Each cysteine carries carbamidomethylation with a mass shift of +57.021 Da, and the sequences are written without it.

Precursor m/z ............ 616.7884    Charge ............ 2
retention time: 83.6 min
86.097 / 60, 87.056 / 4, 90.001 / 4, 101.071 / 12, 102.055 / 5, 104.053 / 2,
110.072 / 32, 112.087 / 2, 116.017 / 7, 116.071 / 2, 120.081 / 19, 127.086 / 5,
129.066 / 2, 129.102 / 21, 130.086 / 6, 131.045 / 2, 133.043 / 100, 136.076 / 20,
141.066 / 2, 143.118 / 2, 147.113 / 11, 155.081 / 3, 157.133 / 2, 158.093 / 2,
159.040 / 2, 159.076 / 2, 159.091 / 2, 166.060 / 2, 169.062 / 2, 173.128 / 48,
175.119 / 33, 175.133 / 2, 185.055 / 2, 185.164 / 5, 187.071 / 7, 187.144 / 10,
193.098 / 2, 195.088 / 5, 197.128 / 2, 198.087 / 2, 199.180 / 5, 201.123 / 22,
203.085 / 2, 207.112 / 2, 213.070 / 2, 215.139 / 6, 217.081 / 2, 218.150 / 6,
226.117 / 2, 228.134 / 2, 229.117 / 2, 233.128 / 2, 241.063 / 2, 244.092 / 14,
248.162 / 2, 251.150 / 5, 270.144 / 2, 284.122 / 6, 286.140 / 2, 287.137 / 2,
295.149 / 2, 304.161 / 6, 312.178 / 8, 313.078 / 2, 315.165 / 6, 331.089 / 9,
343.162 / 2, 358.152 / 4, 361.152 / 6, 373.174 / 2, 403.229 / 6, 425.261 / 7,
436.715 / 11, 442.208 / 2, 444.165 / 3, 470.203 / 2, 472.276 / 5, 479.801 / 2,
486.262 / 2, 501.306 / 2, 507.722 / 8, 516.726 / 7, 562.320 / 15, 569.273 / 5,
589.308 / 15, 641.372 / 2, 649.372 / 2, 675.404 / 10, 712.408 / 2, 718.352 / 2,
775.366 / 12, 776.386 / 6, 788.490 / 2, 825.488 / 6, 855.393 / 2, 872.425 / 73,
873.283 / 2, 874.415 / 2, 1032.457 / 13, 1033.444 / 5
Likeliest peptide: SLCPGEWVER
Match confidence: 90%
Lower-ranked matches: SLCPGEWIDR (5%)
Different peptides fit this precursor.
Elemental formula: C53H81N15O17S | Theoretical neutral mass: 1231.5656 Da | Mass error: -2.7 ppm | Intensity explained: 58% | Bonds covered: 8 of 9 | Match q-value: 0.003 | Order not shown by the fragments: S1-L2
Fragment matches (best match):
imm(L/I) 86.097
imm(E) 102.055
imm(R-NH3) 112.087
int PG-CO 127.086
imm(C(cam)) 133.043
int PG 155.081
y1-NH3 158.093
int GE-CO 159.076
imm(W) 159.091
int GE-H2O 169.062
a2 173.128
y1 175.119
int GE 187.071
b2 201.123
int VE 229.117
int PGE 284.122
y2-NH3 287.137
y2 304.161
b3 361.152
y3 403.229
y7²⁺ 436.715
int PGEW 470.203
y8-H2O²⁺ 507.722
y8²⁺ 516.726
int PGEWV 569.273
y4 589.308
y5 718.352
y6 775.366
y7-NH3 855.393
y7 872.425
y8 1032.457

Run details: The sample was prepared from Glycine max. Leaf protein extracted with a plant total protein kit after methanol/acetone washes, tryptic digestion, shotgun LC-MS/MS on Orbitrap, Mascot search against soybean RefSeq. Digestion was done with trypsin. Data were collected on Q Exactive HF.